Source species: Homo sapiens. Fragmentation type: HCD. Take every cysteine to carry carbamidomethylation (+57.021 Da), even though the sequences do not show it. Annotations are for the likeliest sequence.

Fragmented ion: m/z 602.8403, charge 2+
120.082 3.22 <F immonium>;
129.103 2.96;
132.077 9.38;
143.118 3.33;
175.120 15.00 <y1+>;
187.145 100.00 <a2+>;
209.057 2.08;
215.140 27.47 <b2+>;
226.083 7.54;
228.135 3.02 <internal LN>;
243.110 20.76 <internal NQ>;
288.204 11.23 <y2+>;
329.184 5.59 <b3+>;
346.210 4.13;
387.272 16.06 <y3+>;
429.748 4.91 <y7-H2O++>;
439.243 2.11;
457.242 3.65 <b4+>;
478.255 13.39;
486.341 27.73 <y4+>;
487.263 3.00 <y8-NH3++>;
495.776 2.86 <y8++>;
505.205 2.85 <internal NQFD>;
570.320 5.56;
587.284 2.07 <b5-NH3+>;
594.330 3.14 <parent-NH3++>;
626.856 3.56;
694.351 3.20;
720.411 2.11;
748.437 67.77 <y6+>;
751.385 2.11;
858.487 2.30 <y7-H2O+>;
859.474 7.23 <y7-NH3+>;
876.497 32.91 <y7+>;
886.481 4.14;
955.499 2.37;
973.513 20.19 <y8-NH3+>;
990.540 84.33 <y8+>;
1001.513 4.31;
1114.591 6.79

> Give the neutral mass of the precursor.
Subtract 1.00728 from the m/z and multiply the result by 2: 1203.666 Da.

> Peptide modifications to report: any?
No, nothing to report.

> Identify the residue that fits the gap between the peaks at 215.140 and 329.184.
Difference 114.044, in line with asparagine (N) (residue mass 114.043).

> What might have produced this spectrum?
- TLNQFDVVIR 0.99

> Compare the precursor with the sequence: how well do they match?
Theoretical m/z = 602.8379, thus error = +4.0 ppm.

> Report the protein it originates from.
Lactosylceramide alpha-2,3-sialyltransferase (ST3GAL5, Q9UNP4), residues 212 to 221.

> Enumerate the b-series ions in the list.
b2, b3 and b4.